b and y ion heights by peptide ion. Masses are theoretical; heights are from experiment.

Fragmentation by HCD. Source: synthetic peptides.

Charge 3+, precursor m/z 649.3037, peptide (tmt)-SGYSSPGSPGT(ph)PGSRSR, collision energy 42
330.1828,"1000" y6^2+;
711.3511,"500" b5;
624.3190,"340" b4;
537.2870,"240" b3;
175.1190,"140" y1;
865.4253,"140" b7;
952.4573,"140" b8;
374.2237,"100" b2;
659.3583,"100" y6;
262.1510,"70" y2;
317.2022,"70" b1;
562.3056,"40" y5;
253.1457,"30" y4^2+;
281.6564,"20" y5^2+

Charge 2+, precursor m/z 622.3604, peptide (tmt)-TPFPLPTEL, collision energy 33
785.4759,"1000" b5;
575.3391,"430" b3;
459.2449,"390" y4;
331.2179,"160" b1;
672.3918,"70" b4;
362.1922,"50" y3;
983.5764,"50" b7;
261.1445,"40" y2;
132.1019,"20" y1;
669.3818,"20" y6;
1112.6189,"10" b8

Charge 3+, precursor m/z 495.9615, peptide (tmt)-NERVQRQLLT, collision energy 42
506.7961,"1000" b6^2+;
473.2557,"293" b2;
315.1821,"259" b3^2+;
344.2131,"241" b1;
428.7455,"190" b5^2+;
120.0655,"172" y1;
857.5203,"121" y7;
856.4838,"86" b5;
571.8356,"69" y9^2+;
758.4519,"69" y6;
233.1496,"52" y2;
364.7163,"52" b4^2+;
570.8254,"52" b7^2+;
627.3674,"52" b8^2+